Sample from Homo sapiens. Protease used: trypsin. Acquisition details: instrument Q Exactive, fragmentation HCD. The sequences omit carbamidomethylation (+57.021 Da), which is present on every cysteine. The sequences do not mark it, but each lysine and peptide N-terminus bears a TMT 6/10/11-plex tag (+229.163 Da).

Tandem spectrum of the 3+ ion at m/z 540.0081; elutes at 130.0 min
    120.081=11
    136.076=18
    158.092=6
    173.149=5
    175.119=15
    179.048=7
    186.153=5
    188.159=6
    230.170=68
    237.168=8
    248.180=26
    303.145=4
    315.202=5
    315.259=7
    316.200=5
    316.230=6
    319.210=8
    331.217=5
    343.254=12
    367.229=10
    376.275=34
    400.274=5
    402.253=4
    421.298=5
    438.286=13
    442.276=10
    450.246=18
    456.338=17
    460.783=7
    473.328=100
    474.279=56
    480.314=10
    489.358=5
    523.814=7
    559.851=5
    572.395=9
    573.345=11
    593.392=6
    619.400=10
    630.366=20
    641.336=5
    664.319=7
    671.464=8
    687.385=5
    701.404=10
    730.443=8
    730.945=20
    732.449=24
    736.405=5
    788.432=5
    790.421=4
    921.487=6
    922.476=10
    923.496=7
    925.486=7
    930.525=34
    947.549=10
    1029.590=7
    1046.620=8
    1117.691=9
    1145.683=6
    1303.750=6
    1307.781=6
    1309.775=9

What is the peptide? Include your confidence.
{"LLYRGDVVPK": 0.99}

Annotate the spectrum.
136.08 (Y immonium), 230.17 (intact tag), 237.17 (y2²⁺), 315.26 (a1), 343.25 (b1), 376.28 (y1), 456.34 (b2), 473.33 (y2), 474.28 (b6²⁺), 523.81 (b7²⁺), 572.40 (y3), 573.35 (b8²⁺), 619.40 (b3), 671.46 (y4), 930.53 (b6-NH3), 947.55 (b6), 1029.59 (b7-NH3), 1046.62 (b7), 1117.69 (a8), 1145.68 (b8)

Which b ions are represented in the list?
b1, b2, b3, b6, b7 and b8.

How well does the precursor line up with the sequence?
By calculation the m/z is 540.0079, which means an error of +0.3 ppm.